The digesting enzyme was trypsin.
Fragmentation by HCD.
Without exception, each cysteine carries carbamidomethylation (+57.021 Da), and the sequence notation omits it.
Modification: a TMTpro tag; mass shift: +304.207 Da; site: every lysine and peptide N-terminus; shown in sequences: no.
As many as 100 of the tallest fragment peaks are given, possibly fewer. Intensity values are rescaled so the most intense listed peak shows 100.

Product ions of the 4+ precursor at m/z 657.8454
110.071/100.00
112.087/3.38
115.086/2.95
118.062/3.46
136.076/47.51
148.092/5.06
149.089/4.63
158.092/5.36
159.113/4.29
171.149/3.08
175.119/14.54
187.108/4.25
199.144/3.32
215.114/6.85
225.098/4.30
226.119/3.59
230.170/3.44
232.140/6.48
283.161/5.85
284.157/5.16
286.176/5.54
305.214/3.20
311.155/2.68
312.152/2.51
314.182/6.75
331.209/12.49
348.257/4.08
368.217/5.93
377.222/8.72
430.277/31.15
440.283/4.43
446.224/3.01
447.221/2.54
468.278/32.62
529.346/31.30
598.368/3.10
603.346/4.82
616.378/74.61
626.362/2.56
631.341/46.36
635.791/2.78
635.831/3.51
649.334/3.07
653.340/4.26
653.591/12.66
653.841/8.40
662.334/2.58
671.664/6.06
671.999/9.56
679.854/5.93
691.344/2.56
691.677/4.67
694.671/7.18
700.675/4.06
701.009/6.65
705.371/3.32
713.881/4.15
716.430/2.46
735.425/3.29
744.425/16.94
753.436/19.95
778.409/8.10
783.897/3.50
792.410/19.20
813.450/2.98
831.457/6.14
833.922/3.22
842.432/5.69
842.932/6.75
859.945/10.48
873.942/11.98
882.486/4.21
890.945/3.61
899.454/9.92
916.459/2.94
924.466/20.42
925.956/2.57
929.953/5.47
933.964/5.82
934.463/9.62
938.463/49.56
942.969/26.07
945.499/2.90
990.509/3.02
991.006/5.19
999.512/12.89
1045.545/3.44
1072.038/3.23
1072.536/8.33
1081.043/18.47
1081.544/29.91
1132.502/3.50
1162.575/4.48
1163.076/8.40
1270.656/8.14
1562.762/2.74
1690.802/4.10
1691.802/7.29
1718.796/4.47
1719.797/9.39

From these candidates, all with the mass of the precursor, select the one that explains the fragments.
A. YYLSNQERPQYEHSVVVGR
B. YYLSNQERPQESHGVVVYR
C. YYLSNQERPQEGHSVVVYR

A
Number of matched b and y ions: 30 for A, 18 for B and 18 for C.

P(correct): 0.99
Peak assignments:
y(1) +R 175.119
y(2) +G 232.140
y(3) +V 331.209
y(4) +V 430.277
y(5) +V 529.346
y(6) +S 616.378
y(7) +H 753.436
y(7)++ 377.222
y(8) +E 882.486
y(9) +Y 1045.545
y(11) +PQ 1270.656
y(11)++ 635.831
y(12)++ +R 713.881
y(13)++ +E 778.409
y(14)++ +Q 842.432
y(15)++ +N 899.454
y(16)++ +S 942.969
y(17)++ +L 999.512
y(18)++ +Y 1081.043
b(1) +Y 468.278
b(2) +Y 631.341
b(3) +L 744.425
b(4) +S 831.457
b(5) +N 945.499
b(8)++ +QER 679.854
b(10)++ +PQ 792.410
b(11)++ +Y 873.942
b(12)++ +E 938.463
b(13)+++ +H 671.664
b(14)+++ +S 700.675
y(1)-NH3 158.092
y(2)-NH3 215.114
y(3)-NH3 314.182
y(6)-H2O 598.368
y(7)-H2O 735.425
y(7)-H2O++ 368.217
y(12)-NH3++ 705.371
y(14)-NH3++ 833.922
y(15)-NH3++ 890.945
y(16)-H2O++ 933.964
y(16)-NH3++ 934.463
y(17)-H2O++ 990.509
y(17)-NH3++ 991.006
y(18)-H2O++ 1072.038
y(18)-NH3++ 1072.536
b(4)-H2O 813.450
b(10)-NH3++ 783.897
b(12)-NH3++ 929.953
a(1) 440.283
a(2) 603.346
a(3) 716.430
p-H2O++++ 653.340
p-NH3++++ 653.591
SV-CO internal 159.113
VV-CO internal 171.149
SV internal 187.108
VV internal 199.144
HS internal 225.098
PQ internal 226.119
SVV internal 286.176
imm. H 110.071
imm. R-NH3 112.087
imm. Y 136.076
tag ion 305.214
p-NH3++++ M+1 653.841
b(13)+++ M+1 671.999
b(14)+++ M+1 701.009
y(14)++ M+1 842.932
y(18)++ M+1 1081.544